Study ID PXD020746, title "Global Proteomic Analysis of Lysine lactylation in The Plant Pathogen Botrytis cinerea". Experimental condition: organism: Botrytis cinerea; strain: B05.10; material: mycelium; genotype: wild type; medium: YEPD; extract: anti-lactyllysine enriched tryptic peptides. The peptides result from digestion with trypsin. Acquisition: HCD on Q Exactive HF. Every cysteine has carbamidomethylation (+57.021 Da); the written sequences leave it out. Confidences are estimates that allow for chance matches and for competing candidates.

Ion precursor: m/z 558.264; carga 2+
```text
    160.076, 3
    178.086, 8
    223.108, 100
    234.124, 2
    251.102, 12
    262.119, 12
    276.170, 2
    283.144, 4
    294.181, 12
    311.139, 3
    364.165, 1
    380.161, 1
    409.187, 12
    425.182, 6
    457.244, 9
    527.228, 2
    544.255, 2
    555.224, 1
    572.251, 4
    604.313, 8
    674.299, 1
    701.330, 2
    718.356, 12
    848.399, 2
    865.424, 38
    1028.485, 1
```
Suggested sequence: SYFNFYFK
How sure: 99%
Mods: none
Share of listed intensity explained: 93%
Neutral mass: 1114.513 Da
Stretches of unproven order: F7-K8
Peak identities:
```text
    160.076, 3 (n/a)
    178.086, 8 (n/a)
    223.108, 100 (a2)
    234.124, 2 (internal FN-CO)
    251.102, 12 (b2)
    262.119, 12 (internal FN)
    276.170, 2 (y2-H2O)
    283.144, 4 (internal YF-CO)
    294.181, 12 (y2)
    311.139, 3 (internal YF)
    364.165, 1 (n/a)
    380.161, 1 (b3-H2O)
    409.187, 12 (internal FNF)
    425.182, 6 (internal YFN)
    457.244, 9 (y3)
    527.228, 2 (n/a)
    544.255, 2 (n/a)
    555.224, 1 (n/a)
    572.251, 4 (internal YFNF)
    604.313, 8 (y4)
    674.299, 1 (n/a)
    701.330, 2 (y5-NH3)
    718.356, 12 (y5)
    848.399, 2 (y6-NH3)
    865.424, 38 (y6)
    1028.485, 1 (y7)
```